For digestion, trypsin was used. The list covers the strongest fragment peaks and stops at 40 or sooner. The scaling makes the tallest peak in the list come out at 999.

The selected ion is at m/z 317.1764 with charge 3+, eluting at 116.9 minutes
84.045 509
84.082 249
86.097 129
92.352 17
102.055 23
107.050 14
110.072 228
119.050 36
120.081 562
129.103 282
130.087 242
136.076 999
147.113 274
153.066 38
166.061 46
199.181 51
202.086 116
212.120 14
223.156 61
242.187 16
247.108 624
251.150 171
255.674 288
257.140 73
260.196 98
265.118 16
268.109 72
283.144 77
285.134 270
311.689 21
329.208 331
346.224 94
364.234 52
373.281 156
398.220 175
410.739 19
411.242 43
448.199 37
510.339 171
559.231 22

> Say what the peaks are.
- 147.113: y1 +K
- 260.196: y2 +L
- 373.281: y3 +L
- 510.339: y4 +H
- 255.674: y4++
- 329.208: y5++ +F
- 410.739: y6++ +Y
- 129.103: y1-H2O
- 130.087: y1-NH3
- 242.187: y2-H2O
- 559.231: b4-H2O
- 102.055: a1
- 265.118: a2
- 223.156: internal-HL-CO
- 251.150: internal-HL
- 257.140: internal-FH-CO
- 285.134: internal-FH
- 364.234: internal-HLL
- 398.220: internal-FHL
- 448.199: internal-YFH
- 84.045: imm(E-H2O)
- 84.082: imm(K-NH3)
- 86.097: imm(L/I)
- 110.072: imm(H)
- 120.081: imm(F)
- 136.076: imm(Y)

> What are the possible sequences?
EYFHLLK (0.99)

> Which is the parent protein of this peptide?
Tryptophan synthase beta chain (trpB, A0AAE7P5X7, Helicobacter pylori), residues 42 to 48.

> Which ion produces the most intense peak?
m/z 136.076: imm(Y), the immonium ion of tyrosine.